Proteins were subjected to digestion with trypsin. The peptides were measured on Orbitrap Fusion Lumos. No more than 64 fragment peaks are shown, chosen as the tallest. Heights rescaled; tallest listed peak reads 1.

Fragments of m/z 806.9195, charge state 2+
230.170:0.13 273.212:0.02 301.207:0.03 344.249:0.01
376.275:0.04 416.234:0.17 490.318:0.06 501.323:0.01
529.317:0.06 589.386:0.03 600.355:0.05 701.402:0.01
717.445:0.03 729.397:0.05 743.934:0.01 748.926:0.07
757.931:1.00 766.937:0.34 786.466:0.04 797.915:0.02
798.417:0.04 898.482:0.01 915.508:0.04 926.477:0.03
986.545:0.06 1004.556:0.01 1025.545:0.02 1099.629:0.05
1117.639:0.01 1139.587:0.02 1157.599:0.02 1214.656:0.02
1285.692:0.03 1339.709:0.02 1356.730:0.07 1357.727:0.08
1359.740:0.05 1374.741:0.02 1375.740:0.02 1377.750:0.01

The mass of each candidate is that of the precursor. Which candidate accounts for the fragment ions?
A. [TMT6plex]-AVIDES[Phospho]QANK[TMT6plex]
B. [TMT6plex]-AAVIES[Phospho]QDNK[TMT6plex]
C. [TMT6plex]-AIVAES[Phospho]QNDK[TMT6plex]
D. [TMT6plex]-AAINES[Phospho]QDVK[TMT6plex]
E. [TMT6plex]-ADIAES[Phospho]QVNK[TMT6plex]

Answer: E
Matched ions (b and y): 3 for A, 3 for B, 2 for C, 2 for D and 9 for E.

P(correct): 99%
Assigned peaks:
230.170,whole tag
273.212,a1
301.207,b1
376.275,y1
416.234,b2
490.318,y2
501.323,a3
529.317,b3
589.386,y3
600.355,b4
701.402,a5
717.445,y4
729.397,b5
757.931,precursor-H3PO4++
786.466,y5-H3PO4
797.915,precursor-H2O++
915.508,y6-H3PO4
926.477,b7-H3PO4
986.545,y7-H3PO4
1025.545,b8-H3PO4
1099.629,y8-H3PO4
1139.587,b9-H3PO4
1214.656,y9-H3PO4